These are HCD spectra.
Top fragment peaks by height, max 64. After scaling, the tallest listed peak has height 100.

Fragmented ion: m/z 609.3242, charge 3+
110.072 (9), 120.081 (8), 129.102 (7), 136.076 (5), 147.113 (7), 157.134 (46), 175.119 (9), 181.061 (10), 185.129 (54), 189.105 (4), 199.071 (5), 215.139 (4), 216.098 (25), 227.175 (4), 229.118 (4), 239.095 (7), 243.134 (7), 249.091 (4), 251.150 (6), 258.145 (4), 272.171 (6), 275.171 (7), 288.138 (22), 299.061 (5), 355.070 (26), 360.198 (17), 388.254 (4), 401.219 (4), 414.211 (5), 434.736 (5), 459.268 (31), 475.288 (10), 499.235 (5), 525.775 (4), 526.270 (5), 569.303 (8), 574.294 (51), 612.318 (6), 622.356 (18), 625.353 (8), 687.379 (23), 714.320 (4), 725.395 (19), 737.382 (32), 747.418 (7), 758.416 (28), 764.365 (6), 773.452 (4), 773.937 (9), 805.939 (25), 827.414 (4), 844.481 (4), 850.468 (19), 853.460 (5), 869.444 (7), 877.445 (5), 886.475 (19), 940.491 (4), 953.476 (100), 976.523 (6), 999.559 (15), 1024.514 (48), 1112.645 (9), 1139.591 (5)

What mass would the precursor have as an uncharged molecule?
1824.951 Da, found by subtracting 1.00728 from the m/z and multiplying the difference by 3.

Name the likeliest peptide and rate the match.
SQTM[Oxidation]IHLLQALDVANR (prob. 99%)

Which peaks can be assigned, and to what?
175.12 y(1); 360.20 y(3); 459.27 y(4); 574.29 y(5); 687.38 y(6); 758.42 y(7); 886.48 y(8); 999.56 y(9); 1112.65 y(10); 625.35 y(11)^2; 805.94 y(14)^2; 216.10 b(2); 714.32 b(6); 827.41 b(7); 414.21 b(7)^2; 940.49 b(8); 1139.59 b(10); 869.44 y(8)-NH3; 434.74 y(8)-H2O^2; 773.94 y(14)-CH4SO^2; 199.07 b(2)-NH3; 525.78 b(9)-H2O^2; 526.27 b(9)-NH3^2; 499.24 internal TM[Oxidation]IH; 110.07 H immonium

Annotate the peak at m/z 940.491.
The signal at m/z 940.491 is annotated b(8): the first 8 residues (SQTMIHLL), charge 1+.